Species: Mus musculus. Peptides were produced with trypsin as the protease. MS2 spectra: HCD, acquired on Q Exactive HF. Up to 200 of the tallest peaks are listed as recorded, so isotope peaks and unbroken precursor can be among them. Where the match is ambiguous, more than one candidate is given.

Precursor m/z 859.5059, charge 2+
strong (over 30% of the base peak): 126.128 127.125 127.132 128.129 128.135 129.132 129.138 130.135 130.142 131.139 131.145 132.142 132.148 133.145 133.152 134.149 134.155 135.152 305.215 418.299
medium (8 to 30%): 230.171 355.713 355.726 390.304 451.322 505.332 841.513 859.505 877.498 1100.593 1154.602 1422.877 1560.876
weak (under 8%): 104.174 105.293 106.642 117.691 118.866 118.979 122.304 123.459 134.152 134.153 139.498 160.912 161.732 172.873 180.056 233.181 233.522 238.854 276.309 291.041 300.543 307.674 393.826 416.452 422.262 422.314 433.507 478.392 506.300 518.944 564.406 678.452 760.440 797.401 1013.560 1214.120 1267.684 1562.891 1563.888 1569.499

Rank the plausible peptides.
[TMTpro]-LSISGDYNLK[TMTpro]
Match probability: 99%
Runners-up: none in contention

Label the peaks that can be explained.
451.322 (y1); 564.406 (y2); 678.452 (y3); 841.513 (y4); 1013.560 (y6); 1100.593 (y7); 418.299 (b1); 505.332 (b2); 877.498 (b6); 1154.602 (b8); 1267.684 (b9); 390.304 (a1); 859.505 (parent++); 305.215 (cleaved tag); 126.128 (tag reporter); 127.125 (tag reporter); 127.132 (tag reporter); 128.129 (tag reporter); 128.135 (tag reporter); 129.132 (tag reporter); 129.138 (tag reporter); 130.135 (tag reporter); 130.142 (tag reporter); 131.139 (tag reporter); 131.145 (tag reporter); 132.142 (tag reporter); 132.148 (tag reporter); 133.145 (tag reporter); 133.152 (tag reporter); 134.149 (tag reporter); 134.152 (tag reporter); 134.153 (tag reporter); 134.155 (tag reporter); 135.152 (tag reporter)

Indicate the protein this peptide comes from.
Alpha-1-antitrypsin 1-2 (Serpina1b, P22599), residues 309 to 318.

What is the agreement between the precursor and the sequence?
m/z calculated: 859.5026. Resulting error: +3.8 ppm.

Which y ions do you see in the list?
y1, y2, y3, y4, y6 and y7.